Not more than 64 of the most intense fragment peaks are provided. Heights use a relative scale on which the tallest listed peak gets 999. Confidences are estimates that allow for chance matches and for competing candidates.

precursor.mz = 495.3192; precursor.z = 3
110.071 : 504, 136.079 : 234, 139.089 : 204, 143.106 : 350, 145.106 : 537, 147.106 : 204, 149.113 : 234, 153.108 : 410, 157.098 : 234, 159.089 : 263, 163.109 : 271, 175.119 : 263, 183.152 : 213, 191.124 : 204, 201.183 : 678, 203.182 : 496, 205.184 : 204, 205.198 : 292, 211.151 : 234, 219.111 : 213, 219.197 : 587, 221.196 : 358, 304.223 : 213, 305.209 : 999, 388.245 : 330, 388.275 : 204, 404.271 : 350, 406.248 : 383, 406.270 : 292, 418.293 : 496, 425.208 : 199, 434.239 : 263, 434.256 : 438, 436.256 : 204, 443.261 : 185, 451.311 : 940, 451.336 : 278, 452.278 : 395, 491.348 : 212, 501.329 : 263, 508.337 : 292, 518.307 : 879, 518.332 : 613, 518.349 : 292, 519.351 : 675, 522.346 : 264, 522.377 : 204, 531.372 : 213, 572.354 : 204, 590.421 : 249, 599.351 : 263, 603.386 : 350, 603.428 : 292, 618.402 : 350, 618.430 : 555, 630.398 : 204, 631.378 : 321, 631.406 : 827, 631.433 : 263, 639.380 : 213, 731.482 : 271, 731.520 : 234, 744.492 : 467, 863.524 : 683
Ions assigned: 451.31 -> y1 | 522.35 -> y2 | 518.33 -> b3 | 631.41 -> b4 | 744.49 -> b5
Best match: (+304.21)-VGGLLAFAK(+304.21)
Reliability: likely, 75%
Could also be: (+304.21)-TLVLLMGK(+304.21) picked at isotope +1 (long shot, 5%); another sequence or form (long shot, 20%)
More than one sequence is compatible with the scan.

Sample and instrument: The sample under study is from Felis catus. Tissue lysed in urea/thiourea, trypsin digestion, 8-plex iTRAQ labelling, SCX into 20 fractions, nanoLC on C18, TripleTOF 5600 data-dependent acquisition. Sample details: time: 7 days post-infection. The protease here was trypsin. MS/MS acquired on TripleTOF 5600.